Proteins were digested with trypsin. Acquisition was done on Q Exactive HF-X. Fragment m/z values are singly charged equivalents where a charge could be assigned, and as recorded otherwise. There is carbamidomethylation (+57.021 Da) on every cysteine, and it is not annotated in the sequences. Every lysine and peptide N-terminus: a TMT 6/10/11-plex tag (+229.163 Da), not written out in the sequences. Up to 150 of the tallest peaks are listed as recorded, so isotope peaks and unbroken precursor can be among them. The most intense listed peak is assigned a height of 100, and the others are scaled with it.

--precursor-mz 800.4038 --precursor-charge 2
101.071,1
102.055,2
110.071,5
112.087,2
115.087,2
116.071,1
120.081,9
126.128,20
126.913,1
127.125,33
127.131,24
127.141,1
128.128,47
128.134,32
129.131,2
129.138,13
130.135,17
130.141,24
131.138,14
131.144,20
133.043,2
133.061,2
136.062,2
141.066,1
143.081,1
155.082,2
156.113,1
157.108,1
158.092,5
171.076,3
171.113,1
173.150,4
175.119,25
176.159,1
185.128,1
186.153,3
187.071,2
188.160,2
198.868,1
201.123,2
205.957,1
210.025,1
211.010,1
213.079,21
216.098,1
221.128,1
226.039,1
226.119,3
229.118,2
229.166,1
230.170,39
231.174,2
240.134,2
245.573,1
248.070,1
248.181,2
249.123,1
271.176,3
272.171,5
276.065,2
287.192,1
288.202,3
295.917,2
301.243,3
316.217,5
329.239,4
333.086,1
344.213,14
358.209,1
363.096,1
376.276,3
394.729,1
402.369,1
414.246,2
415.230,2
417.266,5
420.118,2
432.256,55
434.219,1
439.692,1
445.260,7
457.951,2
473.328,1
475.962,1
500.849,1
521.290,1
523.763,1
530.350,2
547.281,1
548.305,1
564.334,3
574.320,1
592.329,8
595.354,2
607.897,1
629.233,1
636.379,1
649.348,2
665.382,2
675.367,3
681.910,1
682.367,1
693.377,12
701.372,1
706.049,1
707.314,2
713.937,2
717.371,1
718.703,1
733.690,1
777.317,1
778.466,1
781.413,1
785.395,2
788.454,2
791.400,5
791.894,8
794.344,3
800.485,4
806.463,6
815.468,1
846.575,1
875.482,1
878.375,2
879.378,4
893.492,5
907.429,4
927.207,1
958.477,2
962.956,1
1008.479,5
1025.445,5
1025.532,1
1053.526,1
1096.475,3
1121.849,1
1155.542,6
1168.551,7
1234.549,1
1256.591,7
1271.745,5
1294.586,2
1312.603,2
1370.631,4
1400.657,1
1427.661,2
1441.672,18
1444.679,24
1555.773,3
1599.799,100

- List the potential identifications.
  NTFTLSCDGSLR
P(correct): 99%
Other possibilities: n/a

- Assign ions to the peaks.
  175.12 y(1); 288.20 y(2); 432.26 y(4); 547.28 y(5); 707.31 y(6); 794.34 y(7); 907.43 y(8); 1008.48 y(9); 1155.54 y(10); 1256.59 y(11); 344.21 b(1); 445.26 b(2); 592.33 b(3); 693.38 b(4); 806.46 b(5); 893.49 b(6); 1053.53 b(7); 1168.55 b(8); 1312.60 b(10); 157.11 y(1)-H2O; 158.09 y(1)-NH3; 271.18 y(2)-NH3; 358.21 y(3)-NH3; 414.25 y(4)-H2O; 415.23 y(4)-NH3; 777.32 y(7)-NH3; 574.32 b(3)-H2O; 675.37 b(4)-H2O; 788.45 b(5)-H2O; 875.48 b(6)-H2O; 1294.59 b(10)-H2O; 316.22 a(1); 417.27 a(2); 564.33 a(3); 665.38 a(4); 778.47 a(5); 1025.53 a(7); 791.40 p-H2O^2; 791.89 p-NH3^2; 1599.80 p; 201.12 int LS; 221.13 int TF-CO; 248.07 int SC; 249.12 int TF; 276.07 int CD; 333.09 int CDG; 363.10 int SCD; 420.12 int SCDG; 112.09 imm. R-NH3; 120.08 imm. F; 133.04 imm. C(cam); 230.17 tag ion; 126.13 reporter; 127.13 reporter; 127.13 reporter; 128.13 reporter; 128.13 reporter; 129.13 reporter; 129.14 reporter; 130.14 reporter; 130.14 reporter; 131.14 reporter; 131.14 reporter; 231.17 tag ion 13C

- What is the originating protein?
  Apolipoprotein B-100 (APOB, P04114), residues 1416 to 1427.

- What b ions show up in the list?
  b1, b2, b3, b4, b5, b6, b7, b8 and b10.

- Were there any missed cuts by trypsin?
  No missed sites.